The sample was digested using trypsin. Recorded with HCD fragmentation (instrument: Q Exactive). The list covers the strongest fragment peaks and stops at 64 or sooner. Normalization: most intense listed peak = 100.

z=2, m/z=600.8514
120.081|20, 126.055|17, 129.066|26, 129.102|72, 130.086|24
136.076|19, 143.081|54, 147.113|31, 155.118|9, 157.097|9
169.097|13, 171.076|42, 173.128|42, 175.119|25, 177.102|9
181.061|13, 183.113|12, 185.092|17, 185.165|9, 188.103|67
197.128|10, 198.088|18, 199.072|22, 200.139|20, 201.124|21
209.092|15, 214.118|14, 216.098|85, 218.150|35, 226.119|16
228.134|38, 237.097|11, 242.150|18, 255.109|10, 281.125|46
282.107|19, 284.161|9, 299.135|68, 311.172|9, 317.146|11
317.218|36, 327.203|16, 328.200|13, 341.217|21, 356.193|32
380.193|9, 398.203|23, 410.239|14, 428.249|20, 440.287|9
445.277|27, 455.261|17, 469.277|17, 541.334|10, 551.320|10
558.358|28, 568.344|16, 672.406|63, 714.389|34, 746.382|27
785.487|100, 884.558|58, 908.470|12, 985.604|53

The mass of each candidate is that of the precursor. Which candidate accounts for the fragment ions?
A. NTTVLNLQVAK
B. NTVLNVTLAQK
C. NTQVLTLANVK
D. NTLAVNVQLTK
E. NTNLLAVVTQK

A; NTTVLNLQVAK. The b and y ions that match come to 11 for A, 4 for B, 3 for C, 3 for D and 3 for E.

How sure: almost certain
What each peak is:
m/z 129.102: y1-H2O
m/z 130.086: y1-NH3
m/z 147.113: y1
m/z 188.103: a2
m/z 198.088: b2-H2O
m/z 199.072: b2-NH3
m/z 200.139: y2-H2O
m/z 201.124: y2-NH3
m/z 216.098: b2
m/z 218.150: y2
m/z 228.134: int. LN
m/z 242.150: int. LQ
m/z 299.135: b3-H2O
m/z 317.146: b3
m/z 317.218: y3
m/z 327.203: int. VLN
m/z 341.217: int. LNL
m/z 356.193: int. NLQ
m/z 398.203: b4-H2O
m/z 428.249: y4-NH3
m/z 440.287: int. VLNL
m/z 445.277: y4
m/z 455.261: int. NLQV
m/z 469.277: int. LNLQ
m/z 541.334: y5-NH3
m/z 558.358: y5
m/z 672.406: y6
m/z 785.487: y7
m/z 884.558: y8
m/z 985.604: y9